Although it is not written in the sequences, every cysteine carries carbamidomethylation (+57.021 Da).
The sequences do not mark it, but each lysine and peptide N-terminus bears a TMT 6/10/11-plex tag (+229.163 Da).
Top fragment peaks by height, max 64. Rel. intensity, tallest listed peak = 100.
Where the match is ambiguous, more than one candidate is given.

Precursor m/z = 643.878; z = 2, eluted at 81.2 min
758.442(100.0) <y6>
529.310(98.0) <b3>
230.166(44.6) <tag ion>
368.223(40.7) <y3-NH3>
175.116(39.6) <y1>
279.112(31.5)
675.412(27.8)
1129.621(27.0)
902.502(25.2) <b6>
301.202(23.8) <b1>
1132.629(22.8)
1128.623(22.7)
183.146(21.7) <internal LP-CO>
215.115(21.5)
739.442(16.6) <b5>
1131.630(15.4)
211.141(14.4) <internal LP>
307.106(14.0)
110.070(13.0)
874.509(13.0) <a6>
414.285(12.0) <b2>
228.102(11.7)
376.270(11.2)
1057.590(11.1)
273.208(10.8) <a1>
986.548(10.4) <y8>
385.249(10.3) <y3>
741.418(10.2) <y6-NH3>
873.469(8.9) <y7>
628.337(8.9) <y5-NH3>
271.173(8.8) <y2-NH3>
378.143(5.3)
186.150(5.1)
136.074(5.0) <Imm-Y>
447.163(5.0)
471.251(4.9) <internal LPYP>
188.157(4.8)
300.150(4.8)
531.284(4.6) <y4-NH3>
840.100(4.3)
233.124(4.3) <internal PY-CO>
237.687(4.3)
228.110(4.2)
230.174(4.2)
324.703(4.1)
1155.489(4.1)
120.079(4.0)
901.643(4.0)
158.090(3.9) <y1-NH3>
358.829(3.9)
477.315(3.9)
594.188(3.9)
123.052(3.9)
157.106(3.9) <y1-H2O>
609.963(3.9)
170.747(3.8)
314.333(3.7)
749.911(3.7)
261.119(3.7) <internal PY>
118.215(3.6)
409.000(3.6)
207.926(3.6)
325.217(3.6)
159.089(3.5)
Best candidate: ALDLPYPLR
Certainty: 98%
Formula: C58[13C]4H100N13[15N]O15 | Calculated monoisotopic mass: 1285.7597 Da | Organism: Mus musculus | Order not fixed by the main ion series: L4-P5, P7-L8

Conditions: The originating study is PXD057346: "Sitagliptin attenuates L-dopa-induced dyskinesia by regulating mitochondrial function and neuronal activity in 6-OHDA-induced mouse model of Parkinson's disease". The biological material was derived from Mus musculus. Sample details: run type: fraction series; material: striatum; mixed conditions: vehicle + L-dopa and sitagliptin + L-dopa; fraction: fraction 11. Protease: trypsin. Fragmentation was carried out by HCD, with Orbitrap Exploris 240 as the instrument.